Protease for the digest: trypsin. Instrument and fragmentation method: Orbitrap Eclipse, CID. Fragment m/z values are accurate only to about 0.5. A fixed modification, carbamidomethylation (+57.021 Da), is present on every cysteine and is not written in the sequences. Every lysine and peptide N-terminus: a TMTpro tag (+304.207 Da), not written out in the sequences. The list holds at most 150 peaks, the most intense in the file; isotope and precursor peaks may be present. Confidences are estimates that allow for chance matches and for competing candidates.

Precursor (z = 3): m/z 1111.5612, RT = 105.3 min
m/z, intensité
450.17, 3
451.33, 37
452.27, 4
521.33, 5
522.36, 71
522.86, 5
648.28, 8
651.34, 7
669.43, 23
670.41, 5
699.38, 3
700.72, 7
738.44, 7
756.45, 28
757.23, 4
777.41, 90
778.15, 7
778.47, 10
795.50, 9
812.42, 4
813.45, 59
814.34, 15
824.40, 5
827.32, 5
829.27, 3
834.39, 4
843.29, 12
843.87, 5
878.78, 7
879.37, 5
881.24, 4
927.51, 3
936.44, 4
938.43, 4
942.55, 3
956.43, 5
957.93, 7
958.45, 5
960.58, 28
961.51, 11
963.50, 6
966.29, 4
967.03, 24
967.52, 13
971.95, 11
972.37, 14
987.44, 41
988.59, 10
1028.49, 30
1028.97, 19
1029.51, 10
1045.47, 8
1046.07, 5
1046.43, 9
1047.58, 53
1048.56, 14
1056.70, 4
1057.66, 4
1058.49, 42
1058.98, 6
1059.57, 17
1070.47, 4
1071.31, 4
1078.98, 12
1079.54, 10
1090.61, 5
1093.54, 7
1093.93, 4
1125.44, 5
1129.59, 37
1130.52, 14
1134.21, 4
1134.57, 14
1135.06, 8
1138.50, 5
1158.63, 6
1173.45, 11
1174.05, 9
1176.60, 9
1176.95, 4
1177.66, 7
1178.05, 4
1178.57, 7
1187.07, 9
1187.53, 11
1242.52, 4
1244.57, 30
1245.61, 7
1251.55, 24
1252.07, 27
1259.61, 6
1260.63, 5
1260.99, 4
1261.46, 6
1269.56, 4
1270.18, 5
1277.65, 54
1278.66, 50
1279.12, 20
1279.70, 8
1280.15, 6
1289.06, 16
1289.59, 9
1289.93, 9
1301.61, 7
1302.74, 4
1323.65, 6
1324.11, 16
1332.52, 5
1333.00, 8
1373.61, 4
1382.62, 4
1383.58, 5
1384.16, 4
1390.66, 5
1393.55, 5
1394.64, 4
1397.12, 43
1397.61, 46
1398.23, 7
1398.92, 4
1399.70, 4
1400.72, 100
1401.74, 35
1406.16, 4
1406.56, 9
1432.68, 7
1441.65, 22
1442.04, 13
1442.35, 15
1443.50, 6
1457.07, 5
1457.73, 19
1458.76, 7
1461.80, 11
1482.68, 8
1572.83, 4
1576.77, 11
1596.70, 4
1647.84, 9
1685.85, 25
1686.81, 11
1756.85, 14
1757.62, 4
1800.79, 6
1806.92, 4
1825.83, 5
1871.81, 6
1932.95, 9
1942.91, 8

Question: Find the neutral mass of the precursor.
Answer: Taking the proton mass 1.00728 off the m/z and then multiplying by 3 gives 3331.662 Da.

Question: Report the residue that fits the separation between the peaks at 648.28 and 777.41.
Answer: A residue mass of 129.04, that of glutamate (E), matches the observed gap of 129.13.

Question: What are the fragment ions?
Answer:
* 451.33 = y1
* 522.36 = y2
* 669.43 = y3
* 756.45 = y4
* 813.45 = y5
* 960.58 = y6
* 1047.58 = y7
* 1176.60 = y8
* 1277.65 = y9
* 1390.66 = y10
* 1461.80 = y11
* 1576.77 = y12
* 1647.84 = y13
* 1932.95 = y16
* 967.03 = y16++
* 1045.47 = y18++
* 1173.45 = y21++
* 1279.12 = y23++
* 648.28 = b5
* 777.41 = b6
* 987.44 = b8
* 1058.49 = b9
* 1129.59 = b10
* 1244.57 = b11
* 1301.61 = b12
* 1400.72 = b13
* 1457.73 = b14
* 1572.83 = b15
* 1685.85 = b16
* 843.29 = b16++
* 1756.85 = b17
* 1871.81 = b18
* 936.44 = b18++
* 1942.91 = b19
* 972.37 = b19++
* 1028.49 = b20++
* 1078.98 = b21++
* 1187.53 = b23++
* 1289.06 = b25++
* 1333.00 = b26++
* 1406.56 = b27++
* 1441.65 = b28++
* 738.44 = y4-H2O
* 795.50 = y5-H2O
* 942.55 = y6-H2O
* 1158.63 = y8-H2O
* 1134.57 = b22-H2O++
* 1397.12 = b27-H2O++
* 452.27 = y1 isotope
* 670.41 = y3 isotope
* 814.34 = y5 isotope
* 961.51 = y6 isotope
* 988.59 = b8 isotope
* 1048.56 = y7 isotope
* 1130.52 = b10 isotope
* 1245.61 = b11 isotope
* 1302.74 = b12 isotope
* 1401.74 = b13 isotope
* 1458.76 = b14 isotope
* 1686.81 = b16 isotope

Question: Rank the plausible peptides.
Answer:
#1 DGGGGEPLAADGVGDLADAITESFGSFAK - 0.99

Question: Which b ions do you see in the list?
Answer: b5, b6, b8, b9, b10, b11, b12, b13, b14, b15, b16, b17, b18, b19, b20, b21, b23, b25, b26, b27 and b28.

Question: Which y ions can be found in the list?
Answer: y1, y2, y3, y4, y5, y6, y7, y8, y9, y10, y11, y12, y13, y16, y18, y21 and y23.

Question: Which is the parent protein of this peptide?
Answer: Superoxide dismutase (KY5_2762, A0A291Q7L3), residues 88 to 116.